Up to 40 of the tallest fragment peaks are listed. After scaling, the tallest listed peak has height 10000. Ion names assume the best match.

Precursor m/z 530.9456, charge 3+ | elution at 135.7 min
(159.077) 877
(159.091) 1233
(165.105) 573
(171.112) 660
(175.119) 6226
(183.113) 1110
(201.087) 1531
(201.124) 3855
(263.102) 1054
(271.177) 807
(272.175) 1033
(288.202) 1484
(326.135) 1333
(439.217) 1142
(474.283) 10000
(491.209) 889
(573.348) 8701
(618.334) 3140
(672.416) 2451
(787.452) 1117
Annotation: y3 = 474.28, y4 = 573.35, y1 = 175.12, a2 = 201.12, y5 = 672.42, AE internal = 201.09, y2 = 288.20, b3-H2O = 326.14, imm W = 159.09, b4-H2O = 439.22, y6 = 787.45, FD internal = 263.10, EFDV internal = 491.21, y2-NH3 = 271.18
Interpretation: EVDLAEFDVVWLR
Confidence: almost certain
Molecular formula: C74H111N17O22; Calculated mass: 1589.8090 Da; Share of listed intensity explained: 85%; Bond coverage: 6 of 12; From protein: Glutathione synthetase (gshB, Q5LWE1); Organism: Ruegeria pomeroyi

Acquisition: Organisms in this study: Alteromonas macleodii and Ruegeria pomeroyi DSS-3. Sample conditions: strain: DSS-3; material: cells; medium: acetate. The proteins underwent trypsin digestion. Instrument: Orbitrap Fusion.